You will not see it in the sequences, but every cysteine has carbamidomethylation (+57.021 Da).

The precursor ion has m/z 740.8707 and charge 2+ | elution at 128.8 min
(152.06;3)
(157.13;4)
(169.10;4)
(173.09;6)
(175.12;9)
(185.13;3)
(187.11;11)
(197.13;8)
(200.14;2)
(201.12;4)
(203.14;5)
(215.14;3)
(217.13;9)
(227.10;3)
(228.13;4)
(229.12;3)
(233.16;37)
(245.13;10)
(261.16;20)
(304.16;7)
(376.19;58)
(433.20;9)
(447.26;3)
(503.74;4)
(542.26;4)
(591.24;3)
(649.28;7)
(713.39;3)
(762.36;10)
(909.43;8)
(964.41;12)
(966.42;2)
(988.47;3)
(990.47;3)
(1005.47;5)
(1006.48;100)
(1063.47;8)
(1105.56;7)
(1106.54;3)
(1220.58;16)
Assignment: FLDVPFLTDEER
Confidence in the match: firm
PTMs: none
Chemical formula: C68H101N15O22
Monoisotopic mass: 1479.7246 Da
Share of listed intensity explained: 78%
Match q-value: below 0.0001
Taxon: Cupriavidus metallidurans
Annotated peaks:
(152.06;3) n/a
(157.13;4) n/a
(169.10;4) n/a
(173.09;6) n/a
(175.12;9) y_1
(185.13;3) n/a
(187.11;11) n/a
(197.13;8) VP internal
(200.14;2) n/a
(201.12;4) LD-CO internal
(203.14;5) n/a
(215.14;3) LT internal
(217.13;9) PF-CO internal
(227.10;3) n/a
(228.13;4) n/a
(229.12;3) LD internal
(233.16;37) a_2
(245.13;10) PF internal
(261.16;20) b_2
(304.16;7) y_2
(376.19;58) b_3
(433.20;9) y_3
(447.26;3) n/a
(503.74;4) y_8^2
(542.26;4) n/a
(591.24;3) n/a
(649.28;7) y_5
(713.39;3) n/a
(762.36;10) y_6
(909.43;8) y_7
(964.41;12) n/a
(966.42;2) n/a
(988.47;3) y_8-H2O
(990.47;3) n/a
(1005.47;5) n/a
(1006.48;100) y_8
(1063.47;8) n/a
(1105.56;7) y_9
(1106.54;3) n/a
(1220.58;16) y_10

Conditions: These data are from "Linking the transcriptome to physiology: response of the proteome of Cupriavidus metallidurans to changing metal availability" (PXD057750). Biological source: Cupriavidus metallidurans CH34. Experimental condition: medium: Tris-buffered mineral salt medium with sodium gluconate. enzyme=trypsin. Acquired on Orbitrap Exploris 480 with HCD.